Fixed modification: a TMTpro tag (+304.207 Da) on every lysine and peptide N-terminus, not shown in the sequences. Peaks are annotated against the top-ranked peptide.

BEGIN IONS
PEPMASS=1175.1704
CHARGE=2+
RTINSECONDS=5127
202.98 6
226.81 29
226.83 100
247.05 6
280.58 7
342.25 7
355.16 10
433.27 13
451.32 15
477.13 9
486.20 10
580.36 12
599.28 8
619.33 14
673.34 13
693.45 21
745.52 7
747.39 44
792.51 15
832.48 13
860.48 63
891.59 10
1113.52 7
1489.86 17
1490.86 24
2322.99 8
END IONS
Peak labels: 451.32 -> y1 +K | 580.36 -> y2 +E | 693.45 -> y3 +L | 792.51 -> y4 +V | 891.59 -> y5 +V | 1489.86 -> y10 | 433.27 -> b1 +Q | 619.33 -> b3 +GE | 747.39 -> b4 +Q | 860.48 -> b5 +I | 832.48 -> a5 | 355.16 -> internal-PEQ | 486.20 -> internal-PEQM | 599.28 -> internal-PEQMI | 1490.86 -> y10+i
Candidates, best first:
#1 QGEQIPEQMIVVLEK [99%]
Modified residues: only the fixed ones; Chemical formula: C92[13C]14H179N21[15N]4O31S; Theoretical neutral mass: 2348.3271 Da; Intensity explained: 59%; Bond coverage: 9 of 14; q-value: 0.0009; Taxon: Bdellovibrio bacteriovorus; Precursor neutral mass: 2348.326 Da; Order not fixed by the main ion series: G2-E3, P6-I10

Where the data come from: The sample derives from Bdellovibrio bacteriovorus HD100. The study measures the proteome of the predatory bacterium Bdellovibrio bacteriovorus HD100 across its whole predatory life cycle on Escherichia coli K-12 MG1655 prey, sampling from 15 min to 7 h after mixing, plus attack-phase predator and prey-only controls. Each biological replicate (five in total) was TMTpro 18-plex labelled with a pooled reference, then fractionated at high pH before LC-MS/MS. Sample details: strain: HD100 and K-12 MG1655; material: cell pellet; genotype: wild type; medium: Ca/HEPES buffer. Proteolytic enzyme: trypsin. Acquired on Orbitrap Fusion Lumos.